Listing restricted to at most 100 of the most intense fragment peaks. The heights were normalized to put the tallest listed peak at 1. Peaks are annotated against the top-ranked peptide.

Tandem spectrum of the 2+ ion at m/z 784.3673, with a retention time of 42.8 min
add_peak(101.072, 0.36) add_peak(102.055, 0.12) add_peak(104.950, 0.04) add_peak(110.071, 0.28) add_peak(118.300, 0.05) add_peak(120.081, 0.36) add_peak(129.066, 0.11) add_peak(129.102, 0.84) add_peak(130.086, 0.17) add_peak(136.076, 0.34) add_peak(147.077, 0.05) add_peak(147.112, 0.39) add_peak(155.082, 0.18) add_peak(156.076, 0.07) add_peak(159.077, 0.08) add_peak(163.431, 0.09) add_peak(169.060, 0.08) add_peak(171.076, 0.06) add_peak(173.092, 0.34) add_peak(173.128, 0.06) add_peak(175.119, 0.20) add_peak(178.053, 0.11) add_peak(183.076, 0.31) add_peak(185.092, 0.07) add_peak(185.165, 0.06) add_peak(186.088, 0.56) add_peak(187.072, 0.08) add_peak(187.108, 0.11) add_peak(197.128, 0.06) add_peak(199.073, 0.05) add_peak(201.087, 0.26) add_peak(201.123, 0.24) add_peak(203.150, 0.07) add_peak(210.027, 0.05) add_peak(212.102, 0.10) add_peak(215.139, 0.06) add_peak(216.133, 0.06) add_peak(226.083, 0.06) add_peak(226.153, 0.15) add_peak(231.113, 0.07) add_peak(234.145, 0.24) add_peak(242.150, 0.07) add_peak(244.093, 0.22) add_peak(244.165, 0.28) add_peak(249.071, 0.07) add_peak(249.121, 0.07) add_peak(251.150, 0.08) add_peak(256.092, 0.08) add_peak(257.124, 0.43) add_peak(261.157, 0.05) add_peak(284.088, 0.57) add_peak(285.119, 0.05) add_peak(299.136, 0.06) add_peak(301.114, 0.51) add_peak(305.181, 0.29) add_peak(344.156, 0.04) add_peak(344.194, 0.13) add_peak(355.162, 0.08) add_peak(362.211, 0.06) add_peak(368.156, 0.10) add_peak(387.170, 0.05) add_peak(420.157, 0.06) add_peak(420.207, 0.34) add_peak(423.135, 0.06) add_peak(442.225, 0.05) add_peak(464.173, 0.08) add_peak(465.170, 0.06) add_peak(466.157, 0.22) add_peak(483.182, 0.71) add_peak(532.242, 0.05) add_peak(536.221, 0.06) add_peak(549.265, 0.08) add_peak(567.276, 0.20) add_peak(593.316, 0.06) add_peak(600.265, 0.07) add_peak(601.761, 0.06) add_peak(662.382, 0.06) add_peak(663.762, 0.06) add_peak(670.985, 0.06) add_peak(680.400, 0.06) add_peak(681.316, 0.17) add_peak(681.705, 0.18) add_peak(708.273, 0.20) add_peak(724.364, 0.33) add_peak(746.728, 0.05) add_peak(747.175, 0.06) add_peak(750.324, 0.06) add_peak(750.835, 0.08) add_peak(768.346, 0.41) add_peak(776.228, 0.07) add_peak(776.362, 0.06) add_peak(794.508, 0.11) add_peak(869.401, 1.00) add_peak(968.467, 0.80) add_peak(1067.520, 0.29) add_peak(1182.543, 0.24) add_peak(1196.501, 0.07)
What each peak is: 147.112 -> y1 +K; 234.145 -> y2 +S; 305.181 -> y3 +A; 420.207 -> y4 +D; 567.276 -> y5 +F; 681.316 -> y6 +N; 768.346 -> y7 +S; 869.401 -> y8 +T; 968.467 -> y9 +V; 1067.520 -> y10 +V; 201.087 -> b2 +EA; 600.265 -> b6; 129.102 -> y1-18; 130.086 -> y1-17; 216.133 -> y2-18; 549.265 -> y5-18; 183.076 -> b2-18; 368.156 -> b4-18; 483.182 -> b5-18; 102.055 -> a1; 173.092 -> a2; 129.066 -> AG internal; 159.077 -> AS internal; 173.128 -> VT-28 internal; 186.088 -> GQ internal; 187.072 -> DA internal; 201.123 -> VT internal; 244.093 -> QD internal; 257.124 -> AGQ internal; 301.114 -> GQD internal; 464.173 -> SNFD internal; 101.072 -> imm. Q; 120.081 -> imm. F
Possible sequences:
1. EAGQDVVTSNFDASK, probability 99%
Error: +2.5 ppm; Matched intensity: 61%; Bond coverage: 11 of 14; Measured neutral mass: 1566.720 Da

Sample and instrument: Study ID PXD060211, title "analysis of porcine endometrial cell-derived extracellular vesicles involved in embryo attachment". The sample originates from Sus scrofa domesticus. Conditions of this sample: strain: primary endometrial cells; material: extracellular vesicles from cell culture medium; medium: DMEM without fetal bovine serum. Enzyme used for proteolysis: trypsin. The instrument in this experiment was Q Exactive.